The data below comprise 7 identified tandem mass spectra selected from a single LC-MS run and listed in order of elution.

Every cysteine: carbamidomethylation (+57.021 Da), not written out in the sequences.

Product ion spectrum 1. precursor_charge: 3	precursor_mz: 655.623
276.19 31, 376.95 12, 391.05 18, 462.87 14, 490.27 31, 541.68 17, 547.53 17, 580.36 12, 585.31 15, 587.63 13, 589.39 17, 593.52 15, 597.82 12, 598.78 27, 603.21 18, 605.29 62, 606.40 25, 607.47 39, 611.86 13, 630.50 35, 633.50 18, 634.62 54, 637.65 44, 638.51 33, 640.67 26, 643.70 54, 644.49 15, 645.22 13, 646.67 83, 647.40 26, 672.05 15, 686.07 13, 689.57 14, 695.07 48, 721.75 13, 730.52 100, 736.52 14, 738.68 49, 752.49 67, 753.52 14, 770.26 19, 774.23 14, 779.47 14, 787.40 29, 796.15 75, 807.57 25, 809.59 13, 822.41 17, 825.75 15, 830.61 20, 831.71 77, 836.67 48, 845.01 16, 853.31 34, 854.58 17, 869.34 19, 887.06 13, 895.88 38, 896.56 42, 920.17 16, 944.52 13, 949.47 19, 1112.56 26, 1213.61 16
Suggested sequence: SSEAMAEDKYTFDVDTR, firm
Elemental formula: C82H125N21O33S; Calculated monoisotopic mass: 1963.8469 Da; Bond coverage: 12 of 16; Protein's organism: Staphylococcus aureus; Order not shown by the fragments: S1-E3, D8-K9, T16-R17
Fragment matches: y2 at 276.19 | y3 at 391.05 | y4 at 490.27 | y5 at 605.29 | y5 M+1 at 606.40 | b11++ at 607.47 | y10++ at 630.50 | y11++ at 695.07 | y12++ at 730.52 | b13++ at 738.68 | y6 at 752.49 | y6 M+1 at 753.52 | y13++ at 796.15 | y14++ at 831.71 | y7 at 853.31 | b16-H2O++ or y15-H2O++ at 887.06 | y15++ or b16++ at 895.88 | b9 at 949.47 | b10 at 1112.56 | b11 at 1213.61

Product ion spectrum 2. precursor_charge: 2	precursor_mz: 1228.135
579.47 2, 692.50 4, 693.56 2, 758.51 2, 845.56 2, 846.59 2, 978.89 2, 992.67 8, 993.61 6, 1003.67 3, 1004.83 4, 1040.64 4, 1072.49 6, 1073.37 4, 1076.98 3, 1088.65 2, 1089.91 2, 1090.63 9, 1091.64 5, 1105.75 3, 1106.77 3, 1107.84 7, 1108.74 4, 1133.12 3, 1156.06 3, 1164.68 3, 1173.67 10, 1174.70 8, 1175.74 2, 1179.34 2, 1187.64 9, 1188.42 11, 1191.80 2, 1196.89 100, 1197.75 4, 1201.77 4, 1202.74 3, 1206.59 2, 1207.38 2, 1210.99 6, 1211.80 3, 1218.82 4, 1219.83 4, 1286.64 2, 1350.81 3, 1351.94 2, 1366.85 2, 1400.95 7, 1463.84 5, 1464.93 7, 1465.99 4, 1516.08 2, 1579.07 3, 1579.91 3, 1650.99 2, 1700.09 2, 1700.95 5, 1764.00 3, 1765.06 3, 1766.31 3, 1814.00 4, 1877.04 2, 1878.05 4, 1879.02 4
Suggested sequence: KLAHEINADLIM[Oxidation]SGTSGLNAVER, firm
Elemental formula: C103H175N31O36S; Calculated monoisotopic mass: 2454.2537 Da; Bond coverage: 9 of 22; Protein's organism: Staphylococcus aureus; Order not shown by the fragments: K1-L2, A3-E5, N7-D9, S13-T15, G17-R23
Fragment matches: b5 at 579.47 | b6 at 692.50 | y7 at 758.51 | y8 at 845.56 | b9 at 992.67 | b9 M+1 at 993.61 | b10-NH3 at 1088.65 | y11 at 1090.63 | y11 M+1 at 1091.64 | b10 at 1105.75 | y21++ at 1107.84 | b11-NH3 at 1201.77 | b11-NH3 M+1 at 1202.74 | b11 at 1218.82 | y13 at 1350.81 | y13 M+1 at 1351.94 | y14 at 1463.84 | y17 at 1764.00 | y17 M+1 at 1765.06 | y18 at 1877.04

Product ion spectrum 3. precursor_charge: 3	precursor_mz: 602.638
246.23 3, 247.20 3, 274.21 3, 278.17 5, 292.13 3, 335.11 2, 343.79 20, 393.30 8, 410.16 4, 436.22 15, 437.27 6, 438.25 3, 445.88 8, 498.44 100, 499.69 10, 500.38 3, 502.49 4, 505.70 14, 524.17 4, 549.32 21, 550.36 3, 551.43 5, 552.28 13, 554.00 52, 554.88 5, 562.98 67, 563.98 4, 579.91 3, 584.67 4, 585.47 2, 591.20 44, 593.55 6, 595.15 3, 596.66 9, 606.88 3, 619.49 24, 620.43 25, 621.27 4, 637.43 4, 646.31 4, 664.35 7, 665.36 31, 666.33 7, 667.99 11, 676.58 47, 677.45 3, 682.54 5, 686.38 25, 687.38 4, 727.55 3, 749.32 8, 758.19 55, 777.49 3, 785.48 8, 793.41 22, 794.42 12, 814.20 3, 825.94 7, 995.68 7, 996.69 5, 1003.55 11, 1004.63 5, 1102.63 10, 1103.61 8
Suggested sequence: QYYNIEPLVHITCR, firm
Elemental formula: C81H124N22O23S; Calculated monoisotopic mass: 1804.8930 Da; Bond coverage: 10 of 13; Protein's organism: Staphylococcus aureus; Order not shown by the fragments: Q1-Y2, P7-L8, C13-R14
Fragment matches: b2-H2O at 274.21 | b2 at 292.13 | y2 at 335.11 | y5++ at 343.79 | y3 at 436.22 | y8++ at 498.44 | y12+++ at 505.70 | y4 at 549.32 | y4 M+1 at 550.36 | b4-NH3 or b9-H2O++ at 552.28 | y9-H2O++ or y13-H2O+++ at 554.00 | y9++ at 562.98 | parent-H2O+++ at 596.66 | y10++ at 619.49 | b10-H2O++ at 620.43 | b5-H2O at 664.35 | b5-NH3 at 665.36 | b5-NH3 M+1 at 666.33 | y11++ at 676.58 | b5 at 682.54 | y5 at 686.38 | y5 M+1 at 687.38 | y12-H2O++ or y12-NH3++ at 749.32 | y12++ at 758.19 | y6 at 785.48 | b6-H2O at 793.41 | b6-H2O M+1 at 794.42 | y8 at 995.68 | y8 M+1 at 996.69 | b8-H2O at 1003.55 | b8-H2O M+1 at 1004.63 | b9-H2O at 1102.63

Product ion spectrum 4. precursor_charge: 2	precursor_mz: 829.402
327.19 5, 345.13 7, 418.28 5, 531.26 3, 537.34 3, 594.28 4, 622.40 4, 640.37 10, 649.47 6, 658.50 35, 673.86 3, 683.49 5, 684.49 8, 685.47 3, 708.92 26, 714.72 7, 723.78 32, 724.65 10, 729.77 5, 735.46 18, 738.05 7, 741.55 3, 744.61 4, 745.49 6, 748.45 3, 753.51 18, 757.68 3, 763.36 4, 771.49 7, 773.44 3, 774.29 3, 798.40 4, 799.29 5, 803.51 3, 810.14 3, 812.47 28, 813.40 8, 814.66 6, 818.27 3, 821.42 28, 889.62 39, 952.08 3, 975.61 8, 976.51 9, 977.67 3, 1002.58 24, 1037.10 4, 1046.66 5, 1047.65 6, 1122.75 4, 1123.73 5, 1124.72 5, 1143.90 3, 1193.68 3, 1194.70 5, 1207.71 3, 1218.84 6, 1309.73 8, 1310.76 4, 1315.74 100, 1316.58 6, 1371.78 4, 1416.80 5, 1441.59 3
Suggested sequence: IVHDFAYGAFGFDAK, good
Elemental formula: C80H108N18O21; Calculated monoisotopic mass: 1656.7936 Da; Bond coverage: 7 of 14; Protein's organism: Staphylococcus aureus; Order not shown by the fragments: I1-V2, H3-D4, G8-A9, G11-K15
Fragment matches: y5 at 537.34 | b5-H2O at 594.28 | b6 at 683.49 | y6 at 684.49 | y6 M+1 at 685.47 | y13++ at 723.78 | y8 at 812.47 | y8 M+1 at 813.40 | y9 at 975.61 | y10 at 1046.66 | y11 at 1193.68

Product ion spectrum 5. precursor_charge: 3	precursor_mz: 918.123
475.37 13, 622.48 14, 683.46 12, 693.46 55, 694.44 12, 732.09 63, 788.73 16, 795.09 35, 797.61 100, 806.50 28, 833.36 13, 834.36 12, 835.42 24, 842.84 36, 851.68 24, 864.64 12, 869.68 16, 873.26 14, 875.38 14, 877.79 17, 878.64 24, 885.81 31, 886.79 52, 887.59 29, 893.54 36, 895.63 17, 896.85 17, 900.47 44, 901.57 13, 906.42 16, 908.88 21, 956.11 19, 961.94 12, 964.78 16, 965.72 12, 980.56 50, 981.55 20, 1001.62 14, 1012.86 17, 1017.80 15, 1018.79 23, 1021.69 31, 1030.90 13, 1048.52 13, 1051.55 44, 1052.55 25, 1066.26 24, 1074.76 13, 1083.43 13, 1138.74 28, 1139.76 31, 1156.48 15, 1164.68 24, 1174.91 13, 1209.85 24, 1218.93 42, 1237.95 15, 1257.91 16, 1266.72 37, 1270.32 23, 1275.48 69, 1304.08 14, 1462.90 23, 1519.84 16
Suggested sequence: DKATSNICSNQALNALASSIAM[Oxidation]SALGK, good
Elemental formula: C112H194N34O42S2; Calculated monoisotopic mass: 2751.3531 Da; Bond coverage: 11 of 26; Protein's organism: Staphylococcus aureus; Order not shown by the fragments: D1-A12, L13-A15, S23-A24, G26-K27
Fragment matches: y5 at 475.37 | y6 at 622.48 | y7 at 693.46 | y7 M+1 at 694.44 | y15++ at 732.09 | b15++ at 795.09 | y8 at 806.50 | b16++ at 851.68 | b17++ at 886.79 | y9 at 893.54 | y10 at 980.56 | y10 M+1 at 981.55 | b20-H2O++ at 1021.69 | b20++ at 1030.90 | y11 at 1051.55 | y11 M+1 at 1052.55 | b21++ at 1066.26 | b22++ at 1139.76 | y12 at 1164.68 | b24-H2O++ at 1209.85 | b24++ at 1218.93 | b25++ at 1275.48 | y15 at 1462.90

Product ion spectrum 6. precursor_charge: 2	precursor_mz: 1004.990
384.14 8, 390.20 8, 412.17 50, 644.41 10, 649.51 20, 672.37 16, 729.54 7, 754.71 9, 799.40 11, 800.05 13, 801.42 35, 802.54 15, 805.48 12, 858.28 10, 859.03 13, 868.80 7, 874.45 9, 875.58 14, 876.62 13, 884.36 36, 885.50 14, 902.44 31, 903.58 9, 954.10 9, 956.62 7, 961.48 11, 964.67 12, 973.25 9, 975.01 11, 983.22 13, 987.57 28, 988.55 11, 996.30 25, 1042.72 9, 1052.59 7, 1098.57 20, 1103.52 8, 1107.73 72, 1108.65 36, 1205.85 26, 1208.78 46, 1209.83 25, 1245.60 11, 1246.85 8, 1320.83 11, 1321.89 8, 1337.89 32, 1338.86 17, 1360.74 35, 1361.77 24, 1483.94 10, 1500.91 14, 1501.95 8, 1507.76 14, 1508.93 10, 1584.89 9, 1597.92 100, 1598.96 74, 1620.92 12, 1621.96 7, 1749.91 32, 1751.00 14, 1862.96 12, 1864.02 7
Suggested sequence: [Gln->pyro-Glu]-QYHPYETPVFDFIEIK, firm
Elemental formula: C98H133N19O27; Calculated monoisotopic mass: 2007.9618 Da; Bond coverage: 12 of 15; Protein's organism: Staphylococcus aureus; Order not shown by the fragments: Q1-H3, P8-V9
Fragment matches: a3 at 384.14 | b3 at 412.17 | a5 at 644.41 | y5 at 649.51 | b5 at 672.37 | b6 at 801.42 | b6 M+1 at 802.54 | y14-H2O++ at 859.03 | a7 at 874.45 | b14++ at 875.58 | b7-H2O at 884.36 | b7 at 902.44 | b7 M+1 at 903.58 | parent-H2O++ at 996.30 | b9 at 1098.57 | y9 at 1107.73 | y9 M+1 at 1108.65 | y10 at 1208.78 | y10 M+1 at 1209.83 | b10 at 1245.60 | y11-NH3 at 1320.83 | y11-NH3 M+1 at 1321.89 | y11 at 1337.89 | y11 M+1 at 1338.86 | b11 at 1360.74 | b11 M+1 at 1361.77 | y12 at 1500.91 | y12 M+1 at 1501.95 | b12 at 1507.76 | b12 M+1 at 1508.93 | y13 at 1597.92 | y13 M+1 at 1598.96 | b13 at 1620.92 | b13 M+1 at 1621.96 | b14 at 1749.91 | b14 M+1 at 1751.00 | b15 at 1862.96 | b15 M+1 at 1864.02

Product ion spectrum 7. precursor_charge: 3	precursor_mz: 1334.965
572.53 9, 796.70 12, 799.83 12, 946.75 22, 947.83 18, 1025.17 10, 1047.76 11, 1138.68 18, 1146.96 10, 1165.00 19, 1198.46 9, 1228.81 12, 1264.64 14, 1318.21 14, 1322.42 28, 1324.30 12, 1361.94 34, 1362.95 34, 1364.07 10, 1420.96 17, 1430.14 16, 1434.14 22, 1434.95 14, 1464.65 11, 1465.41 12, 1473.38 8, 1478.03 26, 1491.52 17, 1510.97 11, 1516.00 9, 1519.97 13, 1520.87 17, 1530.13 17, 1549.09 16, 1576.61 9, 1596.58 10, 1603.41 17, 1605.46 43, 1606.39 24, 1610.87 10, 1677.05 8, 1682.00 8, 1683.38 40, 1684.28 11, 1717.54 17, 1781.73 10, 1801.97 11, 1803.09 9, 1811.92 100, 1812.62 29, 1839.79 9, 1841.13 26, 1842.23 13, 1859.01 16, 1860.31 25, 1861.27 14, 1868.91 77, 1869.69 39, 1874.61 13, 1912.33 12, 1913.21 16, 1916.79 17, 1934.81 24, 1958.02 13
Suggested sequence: HMNPCGVGIGDTIEQAFQHAYEADSQSIFGGIVALNR, good
Elemental formula: C173H264N50O56S2; Calculated monoisotopic mass: 4001.8789 Da; Bond coverage: 8 of 36; Protein's organism: Staphylococcus aureus; Order not shown by the fragments: H1-D11, T12-Y21, A23-D24, S25-Q26, S27-I28, G30-I32, V33-R37
Fragment matches: y5 at 572.53 | y8 at 799.83 | y9 at 946.75 | b11 at 1138.68 | y11 at 1146.96 | b22++ at 1228.81 | y13 at 1361.94 | y13 M+1 at 1362.95 | y16 at 1677.05

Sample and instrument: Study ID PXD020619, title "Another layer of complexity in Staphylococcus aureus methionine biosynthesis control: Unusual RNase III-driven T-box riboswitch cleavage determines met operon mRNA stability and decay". Organism(s): Staphylococcus aureus subsp. aureus str. Newman. Experimental condition: strain: Newman; material: cells; medium: chemically defined medium without methionine; treatment: methionine addition after methionine deprivation; dose: 10 mM methionine; time: 60 min after methionine addition; method: Orbitrap Elite, label-free. The enzyme used for digestion was trypsin. The technique used to fragment the peptides was CID. Fragments were measured at unit resolution, so match them within 0.5 m/z.